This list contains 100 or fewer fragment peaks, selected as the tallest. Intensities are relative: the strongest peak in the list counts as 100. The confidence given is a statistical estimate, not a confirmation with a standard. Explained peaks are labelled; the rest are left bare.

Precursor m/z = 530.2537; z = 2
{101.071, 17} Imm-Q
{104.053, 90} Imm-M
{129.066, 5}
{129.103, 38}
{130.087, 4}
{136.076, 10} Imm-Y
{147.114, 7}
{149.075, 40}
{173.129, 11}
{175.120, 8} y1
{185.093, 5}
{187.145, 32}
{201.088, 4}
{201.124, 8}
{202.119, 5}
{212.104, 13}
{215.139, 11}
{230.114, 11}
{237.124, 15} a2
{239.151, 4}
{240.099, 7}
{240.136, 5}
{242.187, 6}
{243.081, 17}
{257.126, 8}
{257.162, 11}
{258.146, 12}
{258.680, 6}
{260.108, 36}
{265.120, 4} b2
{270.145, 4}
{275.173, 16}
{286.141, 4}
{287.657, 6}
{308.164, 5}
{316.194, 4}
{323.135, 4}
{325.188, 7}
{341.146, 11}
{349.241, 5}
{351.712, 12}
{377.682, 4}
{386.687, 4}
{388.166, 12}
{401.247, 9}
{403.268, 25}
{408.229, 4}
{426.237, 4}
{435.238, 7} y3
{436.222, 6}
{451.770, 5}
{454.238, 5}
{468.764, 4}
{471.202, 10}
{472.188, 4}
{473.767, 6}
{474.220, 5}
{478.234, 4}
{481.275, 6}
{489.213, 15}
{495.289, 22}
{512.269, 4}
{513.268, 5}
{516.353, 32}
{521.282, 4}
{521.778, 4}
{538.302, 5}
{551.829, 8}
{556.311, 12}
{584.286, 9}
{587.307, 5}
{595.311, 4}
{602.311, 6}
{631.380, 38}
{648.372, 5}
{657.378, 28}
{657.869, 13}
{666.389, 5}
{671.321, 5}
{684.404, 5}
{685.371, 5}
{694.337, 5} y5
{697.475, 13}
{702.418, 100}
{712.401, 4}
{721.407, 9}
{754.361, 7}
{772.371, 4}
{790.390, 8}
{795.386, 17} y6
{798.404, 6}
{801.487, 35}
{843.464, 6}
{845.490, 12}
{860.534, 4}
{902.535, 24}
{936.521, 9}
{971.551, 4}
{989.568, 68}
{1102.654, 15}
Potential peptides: {"TYTMQPYR": "85%", "something unlisted": "15%"}
PTMs: none; Formula: C47H70N12O14S; Explained intensity: 14%; Protein: Peptide chain release factor 2 (prfB, A0A4P6HL41); Location: 321-328; Neutral mass: 1058.493 Da
Apparently also in the isolation window: MQQTISTVADIKQK, 3+, precursor 530.96. Ions: y1 (147.11), b2 (260.11), y2 (275.17), b3 (388.17), y3 (403.27), b4 (489.21), y4 (516.35), y5 (631.38), y6 (702.42), y7 (801.49), y8 (902.54), y9 (989.57), y10 (1102.65)

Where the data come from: Sample conditions: material: cells; genotype: wild type; treatment: electron donor: methanol; dose: 20 mM; medium: sulfate basal medium with cobalt and vitamin B12; time: mid-exponential phase. Digestion of the proteins employed trypsin. Mass spectrometer: Orbitrap Exploris 480. Fragmentation method: HCD.